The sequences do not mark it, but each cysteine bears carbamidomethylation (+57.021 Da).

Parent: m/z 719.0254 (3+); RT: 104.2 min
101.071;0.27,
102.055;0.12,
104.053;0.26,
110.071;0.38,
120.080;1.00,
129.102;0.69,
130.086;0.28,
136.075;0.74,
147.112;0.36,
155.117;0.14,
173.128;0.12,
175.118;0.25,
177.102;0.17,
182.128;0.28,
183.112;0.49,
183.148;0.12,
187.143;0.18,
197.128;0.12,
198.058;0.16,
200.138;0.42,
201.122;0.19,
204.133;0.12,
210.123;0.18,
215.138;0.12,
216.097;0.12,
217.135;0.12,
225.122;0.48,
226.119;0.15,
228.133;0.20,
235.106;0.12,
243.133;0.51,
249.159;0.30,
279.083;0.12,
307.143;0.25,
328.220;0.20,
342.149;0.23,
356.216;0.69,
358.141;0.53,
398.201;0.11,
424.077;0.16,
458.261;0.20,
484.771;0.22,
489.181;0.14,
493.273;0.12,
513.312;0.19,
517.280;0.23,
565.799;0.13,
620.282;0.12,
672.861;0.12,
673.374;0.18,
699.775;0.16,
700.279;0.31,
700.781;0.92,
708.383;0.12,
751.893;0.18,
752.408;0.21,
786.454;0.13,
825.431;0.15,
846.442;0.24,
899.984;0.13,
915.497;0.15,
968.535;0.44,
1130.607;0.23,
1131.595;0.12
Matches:
#1 QVM[+15.9949]MFSATLSQEIRPICK - 60%
#2 QVMM[+15.9949]FSATLSQEIRPICK - 40%
Protein: RNA helicase (DASC09_051040, A0AAV5QSS6)
Location: 230-247
Peak identities, taking the likeliest candidate: 147.112 is y1; 307.143 is y2; 517.280 is y4; 673.374 is y5; 786.454 is y6; 915.497 is y7; 458.261 is y7++; 1130.607 is y9; 565.799 is y9++; 672.861 is y11++; 708.383 is y12++; 751.893 is y13++; 825.431 is y14++; 228.133 is b2; 129.102 is y1-H2O; 130.086 is y1-NH3; 210.123 is b2-H2O; 358.141 is b3-NH3; 489.181 is b4-NH3; 101.071 is a1; 200.138 is a2; 102.055 is imm(E); 104.053 is imm(M); 120.080 is imm(F)

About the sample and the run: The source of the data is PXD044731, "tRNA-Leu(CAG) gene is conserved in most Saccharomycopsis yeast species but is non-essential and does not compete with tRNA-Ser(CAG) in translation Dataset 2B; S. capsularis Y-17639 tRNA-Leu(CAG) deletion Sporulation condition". This sample is of Saccharomycopsis capsularis origin. Protein digestion was performed with trypsin. Run on Q Exactive, fragmented with HCD.